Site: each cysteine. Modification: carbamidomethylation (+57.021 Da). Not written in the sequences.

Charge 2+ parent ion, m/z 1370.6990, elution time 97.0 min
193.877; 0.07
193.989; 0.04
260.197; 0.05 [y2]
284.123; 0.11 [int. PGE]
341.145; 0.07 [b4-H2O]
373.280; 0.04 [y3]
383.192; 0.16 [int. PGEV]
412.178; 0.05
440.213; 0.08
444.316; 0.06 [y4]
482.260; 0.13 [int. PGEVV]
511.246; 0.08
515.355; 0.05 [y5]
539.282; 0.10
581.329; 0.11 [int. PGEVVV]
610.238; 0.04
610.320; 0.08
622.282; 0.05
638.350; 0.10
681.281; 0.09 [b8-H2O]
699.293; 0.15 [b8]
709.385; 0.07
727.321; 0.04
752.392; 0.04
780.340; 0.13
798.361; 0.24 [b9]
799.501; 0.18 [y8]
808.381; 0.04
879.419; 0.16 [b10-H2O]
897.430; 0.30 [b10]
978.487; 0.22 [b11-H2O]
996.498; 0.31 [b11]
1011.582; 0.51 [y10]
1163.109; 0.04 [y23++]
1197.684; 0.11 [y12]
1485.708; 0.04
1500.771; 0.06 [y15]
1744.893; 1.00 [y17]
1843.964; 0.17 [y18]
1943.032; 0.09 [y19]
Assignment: ASEAGPGEVVVPFMGDSVPDGNLAAILK (high)
Intensity explained: 81% | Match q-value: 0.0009 | Precursor neutral mass: 2739.383 Da

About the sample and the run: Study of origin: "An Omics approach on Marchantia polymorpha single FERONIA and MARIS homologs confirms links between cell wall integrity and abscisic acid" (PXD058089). Sample: Marchantia polymorpha. Experimental condition: run type: fraction series; material: thallus with rhizoids; pooled conditions: Tak-1, Tak-2, Mpfer-1, Mpmri-1; extract: strong cation exchange fractionation; fraction: SCX fraction 5. The enzyme used for digestion was trypsin. Tandem mass spectra were obtained on Q Exactive Plus by means of HCD fragmentation.